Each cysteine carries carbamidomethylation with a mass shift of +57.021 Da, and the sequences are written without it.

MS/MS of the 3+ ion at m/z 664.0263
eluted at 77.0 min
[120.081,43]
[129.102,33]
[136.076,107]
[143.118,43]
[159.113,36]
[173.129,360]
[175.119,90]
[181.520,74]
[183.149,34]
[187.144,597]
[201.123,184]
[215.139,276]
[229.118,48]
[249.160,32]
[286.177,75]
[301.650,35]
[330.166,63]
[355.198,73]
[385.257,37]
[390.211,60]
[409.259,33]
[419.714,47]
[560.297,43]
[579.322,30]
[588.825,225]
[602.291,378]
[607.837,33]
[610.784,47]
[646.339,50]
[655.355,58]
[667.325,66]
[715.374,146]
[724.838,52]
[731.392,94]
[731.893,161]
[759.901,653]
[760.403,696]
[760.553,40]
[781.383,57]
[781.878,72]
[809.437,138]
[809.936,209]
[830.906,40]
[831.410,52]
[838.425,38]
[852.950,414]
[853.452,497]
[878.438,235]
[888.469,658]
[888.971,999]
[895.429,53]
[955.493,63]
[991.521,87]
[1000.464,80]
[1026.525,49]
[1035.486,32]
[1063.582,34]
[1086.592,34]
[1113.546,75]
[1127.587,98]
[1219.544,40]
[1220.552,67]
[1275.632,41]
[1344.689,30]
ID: TLASVGGIDTEEIRYPLR
Match probability: 99%
PTMs: none
Theoretical neutral mass: 1989.0531 Da
Explained intensity: 66%
Source protein: Phosphatidylserine decarboxylase proenzyme, mitochondrial (TGME49_225550, S8F0R8)
Neutral mass: 1989.057 Da
Order not shown by the fragments: T1-L2, G7-I8, T10-E12, I13-Y15, P16-L17
Assignments: 136.076 immonium Y, 175.119 y1, 187.144 a2, 215.139 b2, 286.177 b3, 330.166 internal-IDT, 355.198 b4-H2O, 385.257 y3, 409.259 y6++, 588.825 y9++, 646.339 y10++, 731.392 y12++, 731.893 y12++ isotope, 759.901 y13++, 760.403 y13++ isotope, 809.437 y14++, 809.936 y14++ isotope, 852.950 y15++, 853.452 y15++ isotope, 888.469 y16++, 888.971 y16++ isotope

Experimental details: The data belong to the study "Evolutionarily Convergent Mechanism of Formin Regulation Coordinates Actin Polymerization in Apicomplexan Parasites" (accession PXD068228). The material is from Toxoplasma gondii ME49. Sample details: strain: ME49; extract: in-gel tryptic digest. Proteolysis: trypsin. Acquisition instrument: Orbitrap Eclipse.